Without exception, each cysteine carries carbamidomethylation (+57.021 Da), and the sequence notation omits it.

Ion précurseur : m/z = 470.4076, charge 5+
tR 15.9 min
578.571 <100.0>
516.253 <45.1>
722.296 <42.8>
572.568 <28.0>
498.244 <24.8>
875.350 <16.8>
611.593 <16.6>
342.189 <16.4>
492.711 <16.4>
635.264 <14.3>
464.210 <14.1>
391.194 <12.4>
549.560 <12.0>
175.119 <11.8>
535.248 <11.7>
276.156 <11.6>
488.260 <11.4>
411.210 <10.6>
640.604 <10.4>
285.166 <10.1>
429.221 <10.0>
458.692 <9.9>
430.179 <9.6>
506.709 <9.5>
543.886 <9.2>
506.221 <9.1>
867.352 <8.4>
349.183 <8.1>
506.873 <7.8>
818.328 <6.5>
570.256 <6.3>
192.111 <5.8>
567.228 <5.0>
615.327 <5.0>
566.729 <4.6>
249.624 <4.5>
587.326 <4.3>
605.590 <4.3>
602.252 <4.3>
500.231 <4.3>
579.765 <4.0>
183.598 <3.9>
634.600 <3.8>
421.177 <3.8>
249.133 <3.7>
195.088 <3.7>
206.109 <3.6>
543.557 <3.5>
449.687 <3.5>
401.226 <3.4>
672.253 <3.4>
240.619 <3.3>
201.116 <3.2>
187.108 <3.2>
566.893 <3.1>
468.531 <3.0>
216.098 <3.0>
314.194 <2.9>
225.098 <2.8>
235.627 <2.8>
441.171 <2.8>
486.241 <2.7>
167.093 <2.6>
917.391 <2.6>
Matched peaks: {"578.571": "y15³⁺", "516.253": "b5", "722.296": "y6", "498.244": "b5-H2O", "611.593": "y16³⁺", "342.189": "b3", "635.264": "y5", "391.194": "y3", "549.560": "y14³⁺", "175.119": "y1", "488.260": "a5", "411.210": "b4-H2O", "640.604": "y17³⁺", "285.166": "b2", "429.221": "b4", "458.692": "y8²⁺", "430.179": "y7²⁺", "506.221": "y4", "867.352": "y15²⁺", "506.873": "y13³⁺", "567.228": "y10²⁺ iso1", "615.327": "b6", "566.729": "y10²⁺", "249.624": "b5-H2O²⁺", "587.326": "a6", "421.177": "y7-H2O²⁺", "195.088": "GH internal", "206.109": "b4-H2O²⁺", "449.687": "y8-H2O²⁺", "401.226": "a4", "187.108": "SV internal", "468.531": "y12³⁺", "216.098": "SQ internal", "314.194": "a3", "225.098": "HS internal", "167.093": "GH-CO internal"}
Rank 1: RQGSSVSQDRDSEGHSEDSER, 99%
Modified residues: none; Molecular formula: C88H142N34O42; Calculated monoisotopic mass: 2347.0021 Da; Precursor error: -0.2 ppm; Matched intensity: 69%; Bonds covered: 16 of 20; Measured neutral mass: 2347.002 Da

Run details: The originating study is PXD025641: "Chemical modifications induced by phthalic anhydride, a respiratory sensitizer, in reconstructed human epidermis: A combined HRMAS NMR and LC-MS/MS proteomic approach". The sample was sourced from Homo sapiens. The sample: material: reconstructed human epidermis. Enzymatic digestion was performed using trypsin. Acquisition instrument: Q Exactive HF.